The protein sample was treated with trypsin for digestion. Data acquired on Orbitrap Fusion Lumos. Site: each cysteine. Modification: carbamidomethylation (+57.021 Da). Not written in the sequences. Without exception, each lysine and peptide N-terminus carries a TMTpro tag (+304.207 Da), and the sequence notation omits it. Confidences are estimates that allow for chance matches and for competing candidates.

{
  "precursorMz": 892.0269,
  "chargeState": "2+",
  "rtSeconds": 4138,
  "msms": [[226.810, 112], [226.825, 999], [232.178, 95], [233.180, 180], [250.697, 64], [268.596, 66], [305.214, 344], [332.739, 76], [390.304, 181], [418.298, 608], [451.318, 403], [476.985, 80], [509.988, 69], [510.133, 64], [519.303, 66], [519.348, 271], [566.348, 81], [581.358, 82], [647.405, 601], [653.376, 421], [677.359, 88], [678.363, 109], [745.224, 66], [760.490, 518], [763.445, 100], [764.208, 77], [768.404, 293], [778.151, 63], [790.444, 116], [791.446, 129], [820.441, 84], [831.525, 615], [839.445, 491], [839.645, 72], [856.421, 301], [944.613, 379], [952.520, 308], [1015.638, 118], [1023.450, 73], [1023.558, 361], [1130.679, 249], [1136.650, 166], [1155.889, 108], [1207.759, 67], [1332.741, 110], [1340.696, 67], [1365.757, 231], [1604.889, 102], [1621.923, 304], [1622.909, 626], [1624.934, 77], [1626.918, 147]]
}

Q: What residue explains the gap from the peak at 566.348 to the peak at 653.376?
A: Delta = 87.028; match: serine (S) (residue mass 87.032).

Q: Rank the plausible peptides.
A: {"LTQIAIADSDK": "firm"}

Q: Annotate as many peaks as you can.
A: 305.214 [intact tag]; 390.304 [a1+]; 418.298 [b1+]; 451.318 [y1+]; 519.348 [b2+]; 566.348 [y2+]; 647.405 [b3+]; 653.376 [y3+]; 760.490 [b4+]; 768.404 [y4+]; 831.525 [b5+]; 839.445 [y5+]; 944.613 [b6+]; 952.520 [y6+]; 1015.638 [b7+]; 1023.558 [y7+]; 1130.679 [b8+]; 1136.650 [y8+]; 1332.741 [b10+]; 1365.757 [y10+]

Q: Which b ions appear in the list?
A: b1, b2, b3, b4, b5, b6, b7, b8 and b10.